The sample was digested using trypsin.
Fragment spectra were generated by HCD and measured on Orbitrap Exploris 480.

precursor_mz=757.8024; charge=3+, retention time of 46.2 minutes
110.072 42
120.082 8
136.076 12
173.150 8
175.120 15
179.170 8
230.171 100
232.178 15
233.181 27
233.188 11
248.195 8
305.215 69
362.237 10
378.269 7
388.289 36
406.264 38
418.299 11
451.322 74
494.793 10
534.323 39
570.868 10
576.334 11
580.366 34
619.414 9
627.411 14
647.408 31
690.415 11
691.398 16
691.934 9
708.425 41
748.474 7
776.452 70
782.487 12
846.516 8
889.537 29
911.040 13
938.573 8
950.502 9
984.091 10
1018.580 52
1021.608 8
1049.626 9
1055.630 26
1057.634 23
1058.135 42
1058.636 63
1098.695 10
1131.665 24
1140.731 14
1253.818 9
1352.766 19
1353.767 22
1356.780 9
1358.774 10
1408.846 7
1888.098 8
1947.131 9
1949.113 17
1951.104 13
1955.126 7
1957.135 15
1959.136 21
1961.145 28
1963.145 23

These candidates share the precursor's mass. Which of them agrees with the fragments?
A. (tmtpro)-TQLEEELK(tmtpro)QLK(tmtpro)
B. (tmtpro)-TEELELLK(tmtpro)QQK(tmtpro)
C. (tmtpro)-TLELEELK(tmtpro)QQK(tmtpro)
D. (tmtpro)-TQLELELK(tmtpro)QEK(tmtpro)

Answer D: (tmtpro)-TQLELELK(tmtpro)QEK(tmtpro).

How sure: 99%
Fragment assignments: {"451.322": "y1", "776.452": "b4", "305.215": "whole tag", "1018.580": "b6", "708.425": "y3", "534.323": "b2", "406.264": "b1", "580.366": "y2", "647.408": "b3", "889.537": "b5", "1131.665": "b7", "691.398": "y3-NH3", "1140.731": "y4", "627.411": "y5^2+", "911.040": "b10^2+", "782.487": "b8^2+", "690.415": "y3-H2O", "570.868": "y4^2+", "619.414": "a3", "1253.818": "y5", "691.934": "y6^2+", "846.516": "b9^2+", "378.269": "a1", "748.474": "y7^2+"}